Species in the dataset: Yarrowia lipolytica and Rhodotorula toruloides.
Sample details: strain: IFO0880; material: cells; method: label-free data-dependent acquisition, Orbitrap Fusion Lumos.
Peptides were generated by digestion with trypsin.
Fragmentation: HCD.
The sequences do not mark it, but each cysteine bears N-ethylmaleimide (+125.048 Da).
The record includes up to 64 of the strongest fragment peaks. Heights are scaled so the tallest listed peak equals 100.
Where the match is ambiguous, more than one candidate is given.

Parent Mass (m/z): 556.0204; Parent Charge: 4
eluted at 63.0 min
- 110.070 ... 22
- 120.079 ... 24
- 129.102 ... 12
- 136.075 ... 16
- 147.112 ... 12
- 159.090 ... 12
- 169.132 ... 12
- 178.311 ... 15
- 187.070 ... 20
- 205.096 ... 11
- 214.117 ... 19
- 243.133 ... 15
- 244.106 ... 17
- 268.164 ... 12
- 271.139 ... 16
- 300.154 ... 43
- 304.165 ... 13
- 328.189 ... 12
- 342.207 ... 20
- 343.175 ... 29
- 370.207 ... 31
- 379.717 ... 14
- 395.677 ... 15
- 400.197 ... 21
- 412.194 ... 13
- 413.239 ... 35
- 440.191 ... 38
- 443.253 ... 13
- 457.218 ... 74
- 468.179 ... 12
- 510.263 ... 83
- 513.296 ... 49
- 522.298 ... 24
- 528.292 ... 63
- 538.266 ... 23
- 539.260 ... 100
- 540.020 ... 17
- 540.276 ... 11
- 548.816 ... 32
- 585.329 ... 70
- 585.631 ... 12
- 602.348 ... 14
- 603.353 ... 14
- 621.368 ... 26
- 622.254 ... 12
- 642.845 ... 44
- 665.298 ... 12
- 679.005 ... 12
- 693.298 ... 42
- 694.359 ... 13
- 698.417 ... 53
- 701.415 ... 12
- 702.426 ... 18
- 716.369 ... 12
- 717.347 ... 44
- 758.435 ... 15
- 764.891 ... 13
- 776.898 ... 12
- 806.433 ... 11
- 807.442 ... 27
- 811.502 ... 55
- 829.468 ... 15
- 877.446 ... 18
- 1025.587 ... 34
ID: AN(deam)SGHPGAPM(ox)GMAPVAHVLFSR (0.90) / AN(deam)SGHPGAPMGM(ox)APVAHVLFSR (0.05)
The site of the modification is ambiguous.
Chemical formula: C96H149N29O28S2 | Monoisotopic mass: 2220.0568 Da | Precursor mass error: -1.9 ppm | Bonds covered: 13 of 21 | Order taken from the database: S3-H5, P6-G7, G11-M12, P14-V15, L19-R22
Identified fragments (first sequence): 522.298 is y4 | 621.368 is y5 +V | 758.435 is y6 +H | 379.717 is y6++ | 829.468 is y7 +A | 1025.587 is y9 +PV | 513.296 is y9++ | 548.816 is y10++ +A | 642.845 is y12++ +GM | 716.369 is y13++ +M(ox) | 764.891 is y14++ +P | 510.263 is y14+++ | 877.446 is y17++ +PGA | 679.005 is y20+++ +SGH | 717.347 is y21+++ +N(deam) | 187.070 is b2 +AN(deam) | 468.179 is b5 +SGH | 622.254 is b7 +PG | 693.298 is b8 +A | 395.677 is b9++ +P | 603.353 is y5-H2O | 440.191 is a5 | 665.298 is a8 | 540.020 is p-CH4SO++++ | 268.164 is int(APV) | 110.070 is H immonium | 120.079 is F immonium | 540.276 is p-CH4SO++++ isotope